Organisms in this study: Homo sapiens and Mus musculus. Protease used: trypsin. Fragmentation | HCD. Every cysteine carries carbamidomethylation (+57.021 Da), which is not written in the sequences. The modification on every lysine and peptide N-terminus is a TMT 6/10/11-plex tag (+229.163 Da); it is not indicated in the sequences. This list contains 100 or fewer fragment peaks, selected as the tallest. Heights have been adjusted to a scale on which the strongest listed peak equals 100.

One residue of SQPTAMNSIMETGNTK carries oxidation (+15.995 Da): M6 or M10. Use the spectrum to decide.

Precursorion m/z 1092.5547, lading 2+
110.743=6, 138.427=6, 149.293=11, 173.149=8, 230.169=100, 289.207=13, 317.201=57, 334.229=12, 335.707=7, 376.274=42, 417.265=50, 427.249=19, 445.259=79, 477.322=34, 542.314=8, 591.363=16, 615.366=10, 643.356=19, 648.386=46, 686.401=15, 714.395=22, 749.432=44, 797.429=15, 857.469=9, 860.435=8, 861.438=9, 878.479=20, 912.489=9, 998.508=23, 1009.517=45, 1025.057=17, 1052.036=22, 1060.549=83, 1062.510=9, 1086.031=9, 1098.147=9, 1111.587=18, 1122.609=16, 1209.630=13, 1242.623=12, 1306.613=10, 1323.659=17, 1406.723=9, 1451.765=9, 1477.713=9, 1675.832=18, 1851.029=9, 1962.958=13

Modification at M6 explains y7+ at 1009.517, y8+ at 1122.609 and y10+ at 1323.659; modification at M10 does not. The peptide is SQPTAM[+15.9949]NSIMETGNTK; the site is M6.

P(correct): 99%
Labelled peaks:
y1+	376.274
y2+	477.322
y3+	591.363
y4+	648.386
y5+	749.432
y6+	878.479
y7+	1009.517
y8+	1122.609
y9+	1209.630
y10+	1323.659
b1+	317.201
b2+	445.259
b3+	542.314
b4+	643.356
b5+	714.395
b6+	861.438
b8+	1062.510
b10+	1306.613
b2-H2O+	427.249
b6-CH4SO+	797.429
b8-CH4SO+	998.508
b9-CH4SO+	1111.587
b10-CH4SO+	1242.623
a1+	289.207
a2+	417.265
a4+	615.366
a5+	686.401
p-CH4SO++	1060.549
intact tag	230.169